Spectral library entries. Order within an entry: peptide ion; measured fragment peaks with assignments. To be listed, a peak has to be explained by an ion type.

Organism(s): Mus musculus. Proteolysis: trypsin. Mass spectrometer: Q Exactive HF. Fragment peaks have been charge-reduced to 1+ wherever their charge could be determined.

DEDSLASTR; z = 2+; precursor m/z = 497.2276
158.093   38 <y1-NH3+>; 175.119   117 <y1+>; 185.056   34 <internal-DS-H2O>; 203.067   54 <internal-DS>;
217.082   612 <a2+>; 245.077   439 <b2+>; 259.141   36 <y2-NH3+>; 276.167   37 <y2+>;
298.140   38 <internal-DSL-H2O>; 316.151   12 <internal-DSL>; 342.094   45 <b3-H2O+>; 346.172   23 <y3-NH3+>;
360.104   147 <b3+>; 363.199   234 <y3+>; 416.226   15 <y4-H2O+>; 429.126   108 <b4-H2O+>;
434.236   764 <y4+>; 447.136   61 <b4+>; 547.320   351 <y5+>; 634.353   567 <y6+>;
731.369   93 <y7-H2O+>; 749.379   999 <y7+>
Estimated confidence: confident, 99%

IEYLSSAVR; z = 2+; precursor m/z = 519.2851
175.119   91 <y1+>; 201.123   27 <internal-LS>; 215.139   361 <a2+>; 243.134   322 <b2+>;
249.159   92 <internal-YL-CO>; 277.155   31 <internal-YL>; 345.224   26 <y3+>; 406.197   73 <b3+>;
432.256   83 <y4+>; 632.372   303 <y6+>; 777.426   28 <y7-H2O+>; 778.417   20 <y7-NH3+>;
795.435   999 <y7+>; 906.469   35 <y8-H2O+>; 924.478   259 <y8+>
Estimated confidence: confident, 99%